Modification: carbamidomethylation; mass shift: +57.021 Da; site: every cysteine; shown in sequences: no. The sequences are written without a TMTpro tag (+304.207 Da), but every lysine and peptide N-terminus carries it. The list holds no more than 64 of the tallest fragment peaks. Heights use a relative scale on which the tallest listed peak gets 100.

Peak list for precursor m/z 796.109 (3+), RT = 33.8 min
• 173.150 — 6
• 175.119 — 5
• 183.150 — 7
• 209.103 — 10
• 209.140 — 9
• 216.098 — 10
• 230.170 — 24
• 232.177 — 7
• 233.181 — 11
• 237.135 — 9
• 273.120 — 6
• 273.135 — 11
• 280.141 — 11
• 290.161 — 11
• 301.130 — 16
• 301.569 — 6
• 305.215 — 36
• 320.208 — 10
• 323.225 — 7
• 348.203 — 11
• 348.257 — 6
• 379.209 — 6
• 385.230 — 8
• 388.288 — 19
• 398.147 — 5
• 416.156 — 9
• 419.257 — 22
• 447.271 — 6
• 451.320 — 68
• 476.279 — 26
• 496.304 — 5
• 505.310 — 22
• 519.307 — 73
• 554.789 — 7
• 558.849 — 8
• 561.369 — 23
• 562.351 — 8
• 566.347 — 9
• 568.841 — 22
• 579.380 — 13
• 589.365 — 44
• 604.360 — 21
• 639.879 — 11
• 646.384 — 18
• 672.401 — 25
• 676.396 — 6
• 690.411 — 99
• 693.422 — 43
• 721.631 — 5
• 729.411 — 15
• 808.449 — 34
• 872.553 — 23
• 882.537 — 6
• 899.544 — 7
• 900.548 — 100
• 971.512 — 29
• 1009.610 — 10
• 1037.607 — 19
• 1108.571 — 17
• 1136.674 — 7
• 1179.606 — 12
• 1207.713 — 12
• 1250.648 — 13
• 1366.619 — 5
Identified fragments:
209.103 → AH internal
209.140 → HV-CO internal
237.135 → HV internal
273.135 → HY-CO internal
280.141 → AAH internal
301.130 → HY internal
305.215 → intact tag
348.203 → PLH internal
379.209 → HVAA internal
416.156 → HYD internal
419.257 → b1
447.271 → PLHV internal
451.320 → y1
476.279 → b2
519.307 → b7++
554.789 → y6++
561.369 → a3
562.351 → y2-NH3
568.841 → b8++
579.380 → y2
589.365 → b3
604.360 → b9++
639.879 → b10++
672.401 → b4-H2O
676.396 → y3-NH3
690.411 → b4
693.422 → y3
808.449 → y4
872.553 → a6
882.537 → b6-H2O
900.548 → b6
971.512 → y5
1009.610 → a7
1037.607 → b7
1108.571 → y6
1136.674 → b8
1179.606 → y7
1207.713 → b9
1250.648 → y8
Assignment: NGLTPLHVAAHYDNQK, 99%
PTMs: only the fixed ones; Molecular formula: C94[13C]14H170N26[15N]4O30; Intensity explained: 79%; Backbone bonds with an ion: 14 of 15; Observed mass: 2385.305 Da; Stretches of unproven order: P5-L6

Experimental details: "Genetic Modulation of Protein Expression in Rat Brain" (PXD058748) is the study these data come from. Sample from Rattus norvegicus. The sample: material: whole brain. The enzyme used for digestion was trypsin. Spectra were recorded on Orbitrap Fusion using HCD fragmentation.